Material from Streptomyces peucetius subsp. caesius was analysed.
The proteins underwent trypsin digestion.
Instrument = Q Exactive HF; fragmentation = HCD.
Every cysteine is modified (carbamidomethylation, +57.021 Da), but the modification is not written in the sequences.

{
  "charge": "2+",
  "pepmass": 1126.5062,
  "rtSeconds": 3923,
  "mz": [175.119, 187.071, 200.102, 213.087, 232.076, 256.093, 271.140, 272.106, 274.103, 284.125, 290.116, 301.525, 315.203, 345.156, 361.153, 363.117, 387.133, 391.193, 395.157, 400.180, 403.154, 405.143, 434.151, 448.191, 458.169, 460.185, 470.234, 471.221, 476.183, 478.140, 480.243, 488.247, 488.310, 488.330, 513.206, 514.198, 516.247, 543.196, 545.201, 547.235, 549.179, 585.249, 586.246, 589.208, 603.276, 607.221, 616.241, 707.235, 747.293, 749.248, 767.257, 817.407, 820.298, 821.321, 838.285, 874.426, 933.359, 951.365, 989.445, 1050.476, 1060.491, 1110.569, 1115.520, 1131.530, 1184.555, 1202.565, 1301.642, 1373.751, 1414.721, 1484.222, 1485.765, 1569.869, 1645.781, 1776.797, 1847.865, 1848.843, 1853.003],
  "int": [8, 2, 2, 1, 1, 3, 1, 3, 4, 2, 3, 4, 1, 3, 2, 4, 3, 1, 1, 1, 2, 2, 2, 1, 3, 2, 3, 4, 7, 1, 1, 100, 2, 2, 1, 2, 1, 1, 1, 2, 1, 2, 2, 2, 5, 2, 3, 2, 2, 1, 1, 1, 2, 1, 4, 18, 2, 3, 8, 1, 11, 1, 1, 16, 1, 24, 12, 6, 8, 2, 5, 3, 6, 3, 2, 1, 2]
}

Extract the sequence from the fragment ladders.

The precursor ion (m/z 1126.5062, charge 2+) has a neutral mass of 2250.998 Da.

y-ion series, C-terminus onward, starting at 19.018 (water plus a proton):
y1 175.119: +156.101 = R
y3 391.193: +216.074 = a gap that fits D + T, or E + S (order open)
y4 488.247: +97.054 = P
y5 603.276: +115.029 = D
y7 817.407: +214.131 = a gap that fits L/I + T (order open)
y8 874.426: +57.019 = G
y9 989.445: +115.019 = D
y10 1060.491: +71.046 = A
y11 1131.530: +71.039 = A
y12 1202.565: +71.035 = A
y13 1301.642: +99.077 = V
y14 1414.721: +113.079 = L/I
y15 1485.765: +71.044 = A
y16 1645.781: +160.016 = C(+57.02)
y18 1847.865: +202.084 = a gap that fits A + M, or T + T (order open)
Remainder from the last y ion to MH+: 404.14 = a stretch that the mass alone does not identify

b series, read from the N-terminus, starting from a proton (1.007):
b? 187.071: +186.064 = a gap that fits W, or A + D, or E + G (order open)
b? 274.103: +87.032 = S
b? 405.143: +131.040 = M
b? 476.183: +71.040 = A
b? 607.221: +131.038 = M
b? 767.257: +160.036 = C(+57.02)
b? 838.285: +71.028 = A
b? 951.365: +113.080 = L/I

Together the steps give (186.064 Da)SMAMCALVAAADG(214.131 Da)DP(216.074 Da)R, with each open stretch written as its mass. L is written for L/I.

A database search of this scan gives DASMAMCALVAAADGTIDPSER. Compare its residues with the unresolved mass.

The gap of 186.064 is DA, calculated 186.064.
The gap of 214.131 is TI, calculated 214.132.
The gap of 216.074 is SE, calculated 216.075.
Whole peptide: calculated 2250.992 Da, measured 2250.998.

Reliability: confident
Fragment ions: 175.119: y_1 | 391.193: y_3 | 488.247: y_4 | 603.276: y_5 | 817.407: y_7 | 874.426: y_8 | 989.445: y_9 | 1060.491: y_10 | 1131.530: y_11 | 1202.565: y_12 | 1301.642: y_13 | 1414.721: y_14 | 1485.765: y_15 | 1645.781: y_16 | 1847.865: y_18 | 187.071: b_2 | 274.103: b_3 | 405.143: b_4 | 476.183: b_5 | 607.221: b_6 | 767.257: b_7 | 838.285: b_8 | 951.365: b_9 | 470.234: y_4-H2O | 471.221: y_4-NH3 | 586.246: y_5-NH3 | 1184.555: y_12-H2O | 256.093: b_3-H2O | 387.133: b_4-H2O | 458.169: b_5-H2O | 589.208: b_6-H2O | 749.248: b_7-H2O | 933.359: b_9-H2O | 213.087: internal DP | 232.076: internal CA | 272.106: internal ASM-H2O | 290.116: internal ASM | 361.153: internal ASMA | 363.117: internal AMC | 434.151: internal AMCA